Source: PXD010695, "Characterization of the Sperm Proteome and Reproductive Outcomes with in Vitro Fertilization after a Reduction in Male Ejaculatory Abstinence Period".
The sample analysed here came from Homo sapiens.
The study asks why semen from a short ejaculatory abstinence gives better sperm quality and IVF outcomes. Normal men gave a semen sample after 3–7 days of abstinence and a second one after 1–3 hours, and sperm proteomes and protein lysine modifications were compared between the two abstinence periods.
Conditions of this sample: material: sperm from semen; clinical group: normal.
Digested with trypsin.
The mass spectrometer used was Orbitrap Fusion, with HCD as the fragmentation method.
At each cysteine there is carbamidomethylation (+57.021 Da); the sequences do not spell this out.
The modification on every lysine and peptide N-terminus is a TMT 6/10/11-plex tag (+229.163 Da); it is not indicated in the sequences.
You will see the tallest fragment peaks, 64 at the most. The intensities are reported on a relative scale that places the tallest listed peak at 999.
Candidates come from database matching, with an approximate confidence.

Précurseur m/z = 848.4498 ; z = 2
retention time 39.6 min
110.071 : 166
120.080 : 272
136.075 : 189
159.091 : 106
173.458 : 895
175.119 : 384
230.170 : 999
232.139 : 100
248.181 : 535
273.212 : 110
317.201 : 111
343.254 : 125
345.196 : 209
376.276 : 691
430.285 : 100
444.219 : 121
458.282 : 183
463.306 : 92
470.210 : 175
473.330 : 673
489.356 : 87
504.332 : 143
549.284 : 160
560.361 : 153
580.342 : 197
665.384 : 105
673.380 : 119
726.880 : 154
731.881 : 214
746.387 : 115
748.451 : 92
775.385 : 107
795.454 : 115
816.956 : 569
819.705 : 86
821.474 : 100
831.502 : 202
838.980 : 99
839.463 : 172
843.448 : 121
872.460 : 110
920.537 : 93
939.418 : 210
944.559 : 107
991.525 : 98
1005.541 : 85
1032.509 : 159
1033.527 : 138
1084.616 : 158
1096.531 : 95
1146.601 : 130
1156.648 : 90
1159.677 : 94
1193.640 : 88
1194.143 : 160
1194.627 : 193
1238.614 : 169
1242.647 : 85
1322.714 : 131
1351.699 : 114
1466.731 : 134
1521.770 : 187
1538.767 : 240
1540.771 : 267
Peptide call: DIAAMTNSLFIDR
Match probability: 0.99
Lower-ranked matches: none close
Modifications: only the fixed ones
Intensity explained: 24%
Backbone bonds with an ion: 6 of 12
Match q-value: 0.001
From protein: Tektin-4 (TEKT4, Q8WW24)
Position in protein: 403-415
Neutral mass: 1694.885 Da
Residues whose order the peaks leave open: M5-S8, F10-D12
Annotation: 120.080 -> Imm-F; 175.119 -> y1; 230.170 -> tag ion; 317.201 -> a1; 345.196 -> b1; 430.285 -> a2; 458.282 -> b2; 1033.527 -> b8; 1096.531 -> y9; 1146.601 -> b9; 1238.614 -> y11; 1351.699 -> y12; 1521.770 -> b12